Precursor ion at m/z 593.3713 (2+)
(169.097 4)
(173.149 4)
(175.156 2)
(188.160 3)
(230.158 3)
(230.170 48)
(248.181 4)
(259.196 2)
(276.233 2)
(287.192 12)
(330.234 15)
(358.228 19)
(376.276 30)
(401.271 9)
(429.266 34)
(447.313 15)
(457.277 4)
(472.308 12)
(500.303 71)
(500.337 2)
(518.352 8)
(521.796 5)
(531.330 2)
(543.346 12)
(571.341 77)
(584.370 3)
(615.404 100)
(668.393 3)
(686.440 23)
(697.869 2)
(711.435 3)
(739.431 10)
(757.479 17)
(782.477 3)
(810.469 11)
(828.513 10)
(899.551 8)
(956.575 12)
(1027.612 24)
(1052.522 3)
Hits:
#1 [TMT6plex]-GAAAAPAAK[TMT6plex]	confident
PTMs: a TMT 6/10/11-plex tag on the N-terminus and a TMT 6/10/11-plex tag on K9
Chemical formula: C47[13C]8H94N12[15N]2O14
Calculated mass: 1184.7283 Da
Mass error: -0.2 ppm
Bond coverage: 8 of 8
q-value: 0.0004
Observed mass: 1184.728 Da
Identified fragments: [(169.097, "internal AP"), (230.170, "tag ion"), (259.196, "a1"), (287.192, "b1"), (330.234, "a2"), (358.228, "b2"), (376.276, "y1"), (401.271, "a3"), (429.266, "b3"), (447.313, "y2"), (472.308, "a4"), (500.303, "b4"), (500.337, "y3-H2O"), (518.352, "y3"), (543.346, "a5"), (571.341, "b5"), (584.370, "precursor-H2O^2+"), (615.404, "y4"), (668.393, "b6"), (686.440, "y5"), (711.435, "a7"), (739.431, "b7"), (757.479, "y6"), (782.477, "a8"), (810.469, "b8"), (828.513, "y7"), (899.551, "y8")]

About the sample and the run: Sample source (organism): Canis lupus familiaris. Digestion protease: trypsin. Instrument: Orbitrap Fusion Lumos.